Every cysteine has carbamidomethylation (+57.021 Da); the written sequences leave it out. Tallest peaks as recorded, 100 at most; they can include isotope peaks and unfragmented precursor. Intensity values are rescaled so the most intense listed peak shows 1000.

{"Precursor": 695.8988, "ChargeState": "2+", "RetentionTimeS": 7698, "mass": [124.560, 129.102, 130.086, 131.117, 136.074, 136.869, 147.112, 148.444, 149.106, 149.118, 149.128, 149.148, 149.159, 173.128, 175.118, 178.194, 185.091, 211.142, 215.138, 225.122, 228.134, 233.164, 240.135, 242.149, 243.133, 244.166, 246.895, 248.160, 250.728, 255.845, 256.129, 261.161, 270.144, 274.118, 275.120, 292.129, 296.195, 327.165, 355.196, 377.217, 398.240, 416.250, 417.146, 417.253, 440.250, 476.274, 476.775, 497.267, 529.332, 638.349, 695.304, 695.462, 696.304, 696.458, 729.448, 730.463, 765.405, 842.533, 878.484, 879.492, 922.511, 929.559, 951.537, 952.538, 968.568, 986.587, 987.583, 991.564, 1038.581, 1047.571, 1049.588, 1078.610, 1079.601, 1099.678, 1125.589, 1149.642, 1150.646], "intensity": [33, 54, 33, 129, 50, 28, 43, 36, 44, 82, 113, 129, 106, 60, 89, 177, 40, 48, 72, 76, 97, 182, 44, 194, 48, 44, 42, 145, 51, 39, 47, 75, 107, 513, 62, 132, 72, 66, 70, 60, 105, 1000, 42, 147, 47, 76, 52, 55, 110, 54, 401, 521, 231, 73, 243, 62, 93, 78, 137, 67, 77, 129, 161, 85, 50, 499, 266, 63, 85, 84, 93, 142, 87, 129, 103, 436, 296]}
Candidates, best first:
* GSFLGSLSLLPATK (confident, 99%)
PTMs: none
Theoretical neutral mass: 1389.7868 Da
Precursor mass error: -2.7 ppm
Cleavages seen: 9 of 13
Source protein: Acetyl-CoA acetyltransferase, mitochondrial (ACAT1, P24752)
Location: 53-66
Taxon: Homo sapiens
Measured neutral mass: 1389.783 Da
Specificity: one end was not made by the enzyme
Matched peaks: 129.102 = y(1)-H2O | 130.086 = y(1)-NH3 | 147.112 = y(1) | 211.142 = int. LP | 233.164 = int. FL-CO | 248.160 = y(2) | 261.161 = int. FL | 270.144 = int. PAT | 274.118 = b(3)-H2O | 275.120 = b(3)-H2O isotope | 292.129 = b(3) | 398.240 = y(4)-H2O | 416.250 = y(4) | 417.253 = y(4) isotope | 529.332 = y(5) | 729.448 = y(7) | 842.533 = y(8) | 929.559 = y(9) | 968.568 = y(10)-H2O | 986.587 = y(10) | 987.583 = y(10) isotope | 1099.678 = y(11)

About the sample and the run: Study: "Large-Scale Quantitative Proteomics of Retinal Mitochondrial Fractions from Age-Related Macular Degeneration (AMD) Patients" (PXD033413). Sample organism: Homo sapiens. The sample: material: retinal pigment epithelium, organelle-enriched fraction; clinical group: early AMD (Minnesota Grading System stage 2). The proteins had been digested by trypsin. Measurements were performed with Orbitrap Fusion Lumos as the instrument.